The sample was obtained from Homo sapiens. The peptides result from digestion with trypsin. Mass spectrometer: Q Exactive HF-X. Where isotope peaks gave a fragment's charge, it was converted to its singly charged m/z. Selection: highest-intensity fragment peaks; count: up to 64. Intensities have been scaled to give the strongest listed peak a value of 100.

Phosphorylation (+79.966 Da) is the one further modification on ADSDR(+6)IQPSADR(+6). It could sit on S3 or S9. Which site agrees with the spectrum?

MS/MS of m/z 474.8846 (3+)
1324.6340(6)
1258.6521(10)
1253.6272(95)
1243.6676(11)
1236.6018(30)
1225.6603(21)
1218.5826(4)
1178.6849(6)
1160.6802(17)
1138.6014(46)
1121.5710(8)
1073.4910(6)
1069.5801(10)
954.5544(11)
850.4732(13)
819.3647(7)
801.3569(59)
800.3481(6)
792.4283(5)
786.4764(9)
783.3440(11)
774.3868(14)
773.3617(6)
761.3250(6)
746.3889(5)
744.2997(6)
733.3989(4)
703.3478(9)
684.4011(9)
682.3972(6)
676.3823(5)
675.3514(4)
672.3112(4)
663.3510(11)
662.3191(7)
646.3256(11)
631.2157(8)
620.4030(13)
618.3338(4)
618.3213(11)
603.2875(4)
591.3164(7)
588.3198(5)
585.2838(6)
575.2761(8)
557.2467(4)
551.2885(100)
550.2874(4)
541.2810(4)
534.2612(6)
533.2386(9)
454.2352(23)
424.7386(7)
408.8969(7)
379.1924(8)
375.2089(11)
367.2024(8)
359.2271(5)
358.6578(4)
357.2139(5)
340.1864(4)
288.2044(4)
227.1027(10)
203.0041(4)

S3 is the site: ADS(ph)DR(+6)IQPSADR(+6). y4 at 454.2352, y5 at 551.2885 and y8 at 954.5544 can be explained by S3 but not by S9.

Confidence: 0.99
Ions assigned: y3 (367.2024), y4 (454.2352), b5-H3PO4 (533.2386), y5-NH3 (534.2612), y5 (551.2885), b5 (631.2157), b6-H3PO4 (646.3256), y6-NH3 (662.3191), b6 (744.2997), b7-H3PO4 (774.3868), y7 (792.4283), y8 (954.5544), y9 (1069.5801), y10-H3PO4 (1138.6014), y10-H2O (1218.5826), y11-H3PO4 (1253.6272)